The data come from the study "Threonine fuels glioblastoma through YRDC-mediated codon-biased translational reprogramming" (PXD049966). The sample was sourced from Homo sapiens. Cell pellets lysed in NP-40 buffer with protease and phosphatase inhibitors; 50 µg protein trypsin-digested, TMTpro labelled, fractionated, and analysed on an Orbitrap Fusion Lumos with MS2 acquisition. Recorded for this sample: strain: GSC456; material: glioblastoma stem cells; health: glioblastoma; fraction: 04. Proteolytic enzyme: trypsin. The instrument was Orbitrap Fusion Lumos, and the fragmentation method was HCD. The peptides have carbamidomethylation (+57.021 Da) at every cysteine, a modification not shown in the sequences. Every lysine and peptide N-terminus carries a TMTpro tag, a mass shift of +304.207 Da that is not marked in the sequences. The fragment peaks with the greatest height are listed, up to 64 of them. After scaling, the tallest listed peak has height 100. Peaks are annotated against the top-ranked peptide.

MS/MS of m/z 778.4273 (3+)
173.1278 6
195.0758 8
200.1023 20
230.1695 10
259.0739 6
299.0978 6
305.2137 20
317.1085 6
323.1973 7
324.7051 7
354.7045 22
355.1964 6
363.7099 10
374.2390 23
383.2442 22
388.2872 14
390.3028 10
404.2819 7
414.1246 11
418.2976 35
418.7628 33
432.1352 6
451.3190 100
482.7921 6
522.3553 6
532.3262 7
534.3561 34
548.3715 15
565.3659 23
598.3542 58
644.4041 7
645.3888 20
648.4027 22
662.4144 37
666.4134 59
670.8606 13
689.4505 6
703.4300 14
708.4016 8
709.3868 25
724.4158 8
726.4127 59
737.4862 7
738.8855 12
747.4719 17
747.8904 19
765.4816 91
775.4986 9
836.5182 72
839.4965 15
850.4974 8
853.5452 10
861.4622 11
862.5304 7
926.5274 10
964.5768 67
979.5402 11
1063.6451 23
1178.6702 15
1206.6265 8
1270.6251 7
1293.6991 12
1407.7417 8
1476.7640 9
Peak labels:
200.1023: internal-AQ
299.0978: internal-DNS-18
305.2137: tag ion
317.1085: internal-DNS
355.1964: y3-17^2+
363.7099: y3^2+
390.3028: a1
418.2976: b1
432.1352: internal-DDNS
451.3190: y1
534.3561: y2-64
565.3659: b2
598.3542: y2
648.4027: b3-18
662.4144: y3-64
666.4134: b3
708.4016: y3-18
709.3868: y3-17
726.4127: y3
737.4862: a4
747.4719: b4-18
765.4816: b4
775.4986: y4-64
836.5182: b5
839.4965: y4
862.5304: y5-64
926.5274: y5
964.5768: b6
1063.6451: b7
1178.6702: b8
1206.6265: y8-64
1270.6251: y8
1293.6991: b9
1407.7417: b10
1476.7640: b11-18
Proposed sequence: IFTVAQVDDNSIQM[Oxidation]K (prob. 99%)
Modifications: oxidation on M14 | Monoisotopic mass: 2332.2594 Da | Precursor mass error: +0.3 ppm | Cleavages seen: 14 of 14 | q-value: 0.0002 | Protein: Solute carrier family 12 member 7 (SLC12A7, Q9Y666) | Location: 878-892 | Organism: Homo sapiens | Precursor neutral mass: 2332.260 Da